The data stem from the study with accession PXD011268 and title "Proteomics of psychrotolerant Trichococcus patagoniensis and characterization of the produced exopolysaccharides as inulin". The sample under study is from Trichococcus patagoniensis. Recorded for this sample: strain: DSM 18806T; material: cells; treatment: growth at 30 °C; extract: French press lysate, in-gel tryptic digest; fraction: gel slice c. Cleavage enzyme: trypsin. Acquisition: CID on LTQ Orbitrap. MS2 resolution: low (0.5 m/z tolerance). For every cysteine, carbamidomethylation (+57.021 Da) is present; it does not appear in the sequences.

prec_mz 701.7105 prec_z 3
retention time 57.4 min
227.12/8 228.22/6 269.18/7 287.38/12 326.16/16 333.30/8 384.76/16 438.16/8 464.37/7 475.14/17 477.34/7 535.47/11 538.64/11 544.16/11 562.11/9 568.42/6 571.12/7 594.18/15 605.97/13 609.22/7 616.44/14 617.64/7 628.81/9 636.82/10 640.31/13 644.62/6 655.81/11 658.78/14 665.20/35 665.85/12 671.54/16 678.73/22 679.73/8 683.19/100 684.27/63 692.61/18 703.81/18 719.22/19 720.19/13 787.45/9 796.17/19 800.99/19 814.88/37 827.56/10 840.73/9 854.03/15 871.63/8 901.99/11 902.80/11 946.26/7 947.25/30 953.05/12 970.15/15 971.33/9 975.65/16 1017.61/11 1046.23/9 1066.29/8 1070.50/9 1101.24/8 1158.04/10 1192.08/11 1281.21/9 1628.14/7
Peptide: VVTATEAVEAVSNILMEAGAK (0.90)
Modified residues: none
Elemental formula: C90H155N23O32S
Monoisotopic mass: 2102.0929 Da
Precursor error: +8.0 ppm
Explained intensity: 19%
Bonds covered: 8 of 20
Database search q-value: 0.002
Organism: Trichococcus patagoniensis
Observed mass: 2102.110 Da
Peak labels: 475.14 [y5], 477.34 [b10-H2O++], 605.97 [y6], 636.82 [b13++], 692.61 [b14++], 719.22 [y7], 814.88 [b16++], 902.80 [y18++], 946.26 [y9], 953.05 [y19++], 970.15 [b20-H2O++], 1070.50 [b11]